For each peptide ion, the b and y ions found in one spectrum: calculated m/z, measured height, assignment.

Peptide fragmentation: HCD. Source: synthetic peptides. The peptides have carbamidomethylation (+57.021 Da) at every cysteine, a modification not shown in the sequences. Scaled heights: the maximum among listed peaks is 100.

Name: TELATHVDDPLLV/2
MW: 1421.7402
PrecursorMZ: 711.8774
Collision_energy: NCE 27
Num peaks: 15
118.086 5 y1
231.098 12 b2
231.170 52 y2
344.182 3 b3
441.307 6 y4
491.727 8 b9++
540.254 52 b10++
596.796 20 b11++
653.338 23 b12++
752.394 7 b7
867.421 6 b8
982.448 37 b9
1079.500 19 b10
1192.584 100 b11
1305.668 5 b12

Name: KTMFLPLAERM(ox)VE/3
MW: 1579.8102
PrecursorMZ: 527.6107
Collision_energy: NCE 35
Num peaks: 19
148.060 17 y1
230.150 3 b2
247.129 2 y2
311.175 2 b5++
359.701 5 b6++
361.190 4 b3
480.745 15 y8++
508.259 27 b4
550.265 6 y4
594.334 6 b10++
621.343 100 b5
667.852 6 b11++
679.308 18 y5
717.386 3 b12++
718.396 7 b6
750.345 57 y6
831.480 9 b7
863.429 17 y7
960.482 12 y8

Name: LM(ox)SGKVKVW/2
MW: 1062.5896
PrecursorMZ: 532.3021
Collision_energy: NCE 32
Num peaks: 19
205.097 100 y1
261.127 48 b2
304.166 43 y2
348.159 8 b3
380.723 6 b7++
402.242 19 y7++
405.180 4 b4
430.257 34 b8++
432.261 30 y3
475.760 64 y8++
531.329 13 y4
533.275 8 b5
632.344 21 b6
659.424 5 y5
716.445 18 y6
760.439 22 b7
803.477 89 y7
859.507 34 b8
950.513 12 y8

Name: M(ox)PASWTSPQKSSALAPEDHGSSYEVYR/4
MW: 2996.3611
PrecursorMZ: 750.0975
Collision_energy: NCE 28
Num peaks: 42
175.119 14 y1
245.095 34 b2
316.133 20 b3
338.182 6 y2
403.165 9 b4
437.251 6 y3
549.254 23 y9++
566.293 6 y4
589.244 6 b5
606.768 17 y10++
609.285 6 b11++
665.985 11 y18+++
671.289 6 y11++
690.292 6 b6
719.815 100 y12++
728.000 3 b21+++
729.357 11 y5
741.022 34 y20+++
755.334 46 y13++
770.033 17 y21+++
777.324 11 b7
780.380 6 b15++
803.715 26 y22+++
811.876 23 y14++
816.389 9 y6
847.394 20 y15++
865.742 20 y23+++
890.910 29 y16++
893.427 3 b17++
894.753 49 y24+++
903.421 14 y7
918.432 31 y25+++
934.427 51 y17++
950.782 26 y26+++
960.442 40 y8
998.474 17 y18++
1002.435 9 b9
1062.503 6 y19++
1097.501 9 y9
1111.030 6 y20++
1212.528 3 y10
1438.623 23 y12

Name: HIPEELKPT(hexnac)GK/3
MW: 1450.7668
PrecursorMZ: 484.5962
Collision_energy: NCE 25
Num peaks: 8
204.134 1 y2
251.150 100 b2
423.750 2 y6++
601.319 7 y9++
605.314 4 y4
606.288 6 b5
719.372 4 b6
847.467 2 b7

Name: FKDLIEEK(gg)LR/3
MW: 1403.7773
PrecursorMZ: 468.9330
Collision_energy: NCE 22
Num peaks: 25
175.119 21 y1
252.644 1 b4++
265.674 13 y3++
276.171 19 b2
288.203 61 y2
309.186 12 b5++
330.195 23 y4++
373.708 28 b6++
391.198 10 b3
394.717 45 y5++
438.229 13 b7++
451.259 16 y6++
504.282 56 b4
507.801 6 y7++
530.341 60 y3
559.298 28 b8++
565.314 31 y8++
615.840 10 b9++
617.366 69 b5
629.362 34 y9++
659.383 100 y4
746.408 26 b6
788.426 96 y5
875.451 6 b7
901.510 4 y6